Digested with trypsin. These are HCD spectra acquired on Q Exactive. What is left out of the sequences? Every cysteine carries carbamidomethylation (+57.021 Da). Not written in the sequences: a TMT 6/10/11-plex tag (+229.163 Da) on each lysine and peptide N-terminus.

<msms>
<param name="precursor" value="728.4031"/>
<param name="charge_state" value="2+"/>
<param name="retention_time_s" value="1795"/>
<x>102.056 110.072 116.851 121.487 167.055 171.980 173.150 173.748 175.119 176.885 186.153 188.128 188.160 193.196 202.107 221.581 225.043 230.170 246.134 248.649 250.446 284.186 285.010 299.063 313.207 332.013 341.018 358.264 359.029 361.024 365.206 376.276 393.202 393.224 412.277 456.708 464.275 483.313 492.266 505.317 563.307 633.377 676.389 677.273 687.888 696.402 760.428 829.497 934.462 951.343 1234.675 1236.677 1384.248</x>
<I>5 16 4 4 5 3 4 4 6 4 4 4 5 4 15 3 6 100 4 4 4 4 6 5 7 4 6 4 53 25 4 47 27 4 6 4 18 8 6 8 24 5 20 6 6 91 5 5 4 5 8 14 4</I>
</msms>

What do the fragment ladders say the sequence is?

The neutral mass calculated from the precursor m/z 728.4031 and charge 2+ is 1454.792 Da.

y ions: C-terminus first, starting mass water plus a proton (19.018):
y1 376.276: +357.258 = K(+229.16)
y2 505.317: +129.041 = E
y3 633.377: +128.060 = Q
From the last y ion to the intact peptide (MH+): 822.42 = a gap that this step does not resolve

b series, N-terminal residue first, counted from a proton (1.007):
b1 393.202: +392.195 = M(+31.99) with the terminal +229.16
b2 492.266: +99.064 = V
b3 563.307: +71.041 = A
b4 676.389: +113.082 = L/I

Between the cleavages of b 676.389 and y 633.377, by the precursor mass: 147.04 = M(+15.99)

Sequence matched: M(diox)VALM(ox)QEK (theoretical mass 1454.788 Da). These steps cannot tell L from I.

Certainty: probable
Annotated peaks:
- 376.276: y1
- 505.317: y2
- 633.377: y3
- 393.202: b1
- 492.266: b2
- 563.307: b3
- 676.389: b4
- 358.264: y1-18
- 829.497: y5-64
- 934.462: b6-17
- 365.206: a1
- 464.275: a2
- 696.402: prec-64(2+)
- 102.056: immonium E
- 230.170: intact tag